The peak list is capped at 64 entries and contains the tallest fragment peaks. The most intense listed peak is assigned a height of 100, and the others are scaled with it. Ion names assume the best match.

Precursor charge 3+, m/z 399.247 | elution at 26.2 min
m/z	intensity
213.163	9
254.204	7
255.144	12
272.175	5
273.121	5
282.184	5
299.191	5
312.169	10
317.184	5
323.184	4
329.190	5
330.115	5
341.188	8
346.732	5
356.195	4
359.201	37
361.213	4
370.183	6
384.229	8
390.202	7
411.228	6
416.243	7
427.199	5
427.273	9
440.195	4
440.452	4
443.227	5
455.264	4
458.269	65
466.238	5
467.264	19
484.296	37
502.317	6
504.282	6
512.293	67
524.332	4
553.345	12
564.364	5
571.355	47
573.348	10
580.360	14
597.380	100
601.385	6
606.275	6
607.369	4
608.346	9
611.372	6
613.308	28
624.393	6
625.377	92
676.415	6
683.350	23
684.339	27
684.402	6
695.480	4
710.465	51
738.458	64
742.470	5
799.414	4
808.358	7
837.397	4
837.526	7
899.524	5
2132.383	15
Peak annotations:
  272.175 y2
  359.201 y3
  458.269 y4
  571.355 y5
  455.264 b4
  512.293 b5
  625.377 b6
  738.458 b7
  837.526 b8
  255.144 y2-17
  341.188 y3-18
  553.345 y5-18
  607.369 b6-18
  608.346 b6-17
  361.213 b7-17(2+)
  427.273 a4
  484.296 a5
  597.380 a6
  710.465 a7
Matches:
* IRQGGLLVSPR [0.99]
Modified residues: none
Explained intensity: 64%
Backbone bonds with an ion: 6 of 10
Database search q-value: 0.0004
Observed mass: 1194.719 Da
Order not shown by the fragments: I1-G4, P10-R11

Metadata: For digestion, trypsin was used. MS instrument: timsTOF Pro.